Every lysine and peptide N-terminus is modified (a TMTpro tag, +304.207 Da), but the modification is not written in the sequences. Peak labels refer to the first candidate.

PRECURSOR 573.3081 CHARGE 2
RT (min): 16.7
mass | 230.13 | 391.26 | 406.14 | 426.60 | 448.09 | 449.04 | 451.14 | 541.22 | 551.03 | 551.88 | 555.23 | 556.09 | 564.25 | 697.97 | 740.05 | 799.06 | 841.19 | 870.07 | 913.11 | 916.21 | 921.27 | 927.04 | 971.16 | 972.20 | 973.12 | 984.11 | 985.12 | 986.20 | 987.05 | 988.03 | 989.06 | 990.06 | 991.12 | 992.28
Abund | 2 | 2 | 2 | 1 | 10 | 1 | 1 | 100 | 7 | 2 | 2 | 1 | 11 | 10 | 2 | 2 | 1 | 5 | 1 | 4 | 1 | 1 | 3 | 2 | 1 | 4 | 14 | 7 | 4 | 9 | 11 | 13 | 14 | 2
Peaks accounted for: y4 at 448.09 | b1 +T at 406.14 | b3 +YE at 697.97 | b4 +T at 799.06 | b5 +A at 870.07 | b6 +T at 971.16 | b2-H2O at 551.03 | a2 at 541.22 | precursor-H2O++ at 564.25 | y4 iso1 at 449.04 | b2-H2O iso1 at 551.88 | b6 iso1 at 972.20
Assignment: TYETATR [very likely]
PTMs: only the fixed ones
Molecular formula: C43[13C]7H81N11[15N]2O17
Explained intensity: 61%
Cleavages seen: 5 of 6

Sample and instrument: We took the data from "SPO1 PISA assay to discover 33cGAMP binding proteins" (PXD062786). Organism: Bacillus phage SPO1. Protease: trypsin. Acquisition: CID on Orbitrap Eclipse. Fragment masses are of low resolution, good to about 0.5 m/z.